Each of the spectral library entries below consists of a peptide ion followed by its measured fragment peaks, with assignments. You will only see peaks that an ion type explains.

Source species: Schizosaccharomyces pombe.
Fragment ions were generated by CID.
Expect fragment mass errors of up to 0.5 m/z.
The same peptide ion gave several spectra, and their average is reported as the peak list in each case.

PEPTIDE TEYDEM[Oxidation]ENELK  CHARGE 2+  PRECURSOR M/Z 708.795
231.10;219 [b2]
371.20;65 [y3-H2O]
389.30;94 [y3]
394.20;51 [b3]
503.40;139 [y4 or y8-H2O^2]
509.20;124 [b4]
593.90;986 [y9^2]
615.20;46 [y5-NH3]
632.20;249 [y5]
649.40;86 [y10-H2O^2]
767.20;53 [b6-H2O]
779.40;197 [y6]
780.30;91 [y6 iso1]
890.30;114 [y7-H2O]
908.40;289 [y7]
1023.40;391 [y8]
1024.50;126 [y8 iso1]
1139.50;55 [b9-H2O]
1157.30;188 [b9]
1186.40;1000 [y9]
1187.50;345 [y9 iso1]
1252.50;107 [b10-H2O]
Estimated confidence: firm